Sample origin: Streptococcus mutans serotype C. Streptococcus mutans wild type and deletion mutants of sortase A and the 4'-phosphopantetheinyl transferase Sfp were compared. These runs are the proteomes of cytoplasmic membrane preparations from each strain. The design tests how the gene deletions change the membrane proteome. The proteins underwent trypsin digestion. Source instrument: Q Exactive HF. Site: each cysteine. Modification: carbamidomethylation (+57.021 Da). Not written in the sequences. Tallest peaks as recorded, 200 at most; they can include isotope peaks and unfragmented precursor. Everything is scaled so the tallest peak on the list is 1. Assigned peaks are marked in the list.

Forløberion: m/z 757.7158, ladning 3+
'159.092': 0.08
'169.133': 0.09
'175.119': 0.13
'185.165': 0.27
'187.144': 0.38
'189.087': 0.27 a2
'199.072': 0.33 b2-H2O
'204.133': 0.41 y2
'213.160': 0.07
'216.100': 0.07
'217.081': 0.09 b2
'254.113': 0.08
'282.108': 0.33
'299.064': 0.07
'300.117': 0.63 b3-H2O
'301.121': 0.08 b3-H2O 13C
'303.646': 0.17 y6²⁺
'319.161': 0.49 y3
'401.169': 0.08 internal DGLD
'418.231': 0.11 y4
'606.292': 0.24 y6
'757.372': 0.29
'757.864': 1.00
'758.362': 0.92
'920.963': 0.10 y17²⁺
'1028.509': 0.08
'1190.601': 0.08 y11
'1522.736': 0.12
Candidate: DTTIDGLDIHKDDILGMVN[+0.9840]GK (90%)
Error: +6.8 ppm
Matched intensity: 44%
Bonds covered: 7 of 20
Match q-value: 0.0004
Source protein: DAK2 domain-containing protein (IGS65_006665, A0AAX1K0X4)
Order not fixed by the main ion series: D1-T2, T3-I4, D5-H10, K11-L15, G16-M17, G20-K21